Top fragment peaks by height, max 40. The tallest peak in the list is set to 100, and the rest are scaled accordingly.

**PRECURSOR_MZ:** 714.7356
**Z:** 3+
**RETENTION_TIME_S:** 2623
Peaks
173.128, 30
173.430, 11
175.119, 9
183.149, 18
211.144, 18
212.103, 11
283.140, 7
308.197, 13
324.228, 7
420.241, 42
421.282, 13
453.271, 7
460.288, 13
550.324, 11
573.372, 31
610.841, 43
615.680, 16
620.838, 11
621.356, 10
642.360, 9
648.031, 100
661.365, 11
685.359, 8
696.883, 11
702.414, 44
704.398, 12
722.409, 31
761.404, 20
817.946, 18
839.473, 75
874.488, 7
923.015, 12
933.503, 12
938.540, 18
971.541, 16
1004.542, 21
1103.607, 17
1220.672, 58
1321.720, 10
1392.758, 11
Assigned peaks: 175.119 is y1, 460.288 is y4, 573.372 is y5, 702.414 is y6, 839.473 is y7, 420.241 is y7++, 938.540 is y8, 1220.672 is y11, 610.841 is y11++, 1321.720 is y12, 661.365 is y12++, 1392.758 is y13, 696.883 is y13++, 761.404 is y14++, 817.946 is y15++, 874.488 is y16++, 923.015 is y17++, 615.680 is y17+++, 971.541 is y18++, 648.031 is y18+++, 173.128 is a2, 183.149 is internal LP-CO, 211.144 is internal LP, 212.103 is internal PN, 283.140 is internal PNA, 308.197 is internal LPP, 324.228 is internal PLL, 421.282 is internal LPPL, 453.271 is internal PLLE, 550.324 is internal PPLLE, 621.356 is internal PPLLEA
Sequences that fit: {"SLPPLLEATPNAVHELTLAR": "99%"}
Modifications: none; Theoretical neutral mass: 2141.1845 Da; Matched intensity: 84%; Bonds covered: 14 of 19; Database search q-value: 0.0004; Source protein: PCI domain-containing protein (BVRB_5g125850, A0A0J8B9E3); Position in protein: 43-62; Organism: Beta vulgaris

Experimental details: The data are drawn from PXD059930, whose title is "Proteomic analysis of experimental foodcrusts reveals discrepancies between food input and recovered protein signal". The sample was digested using trypsin. Fragmentation was carried out by HCD, with Orbitrap Fusion as the instrument.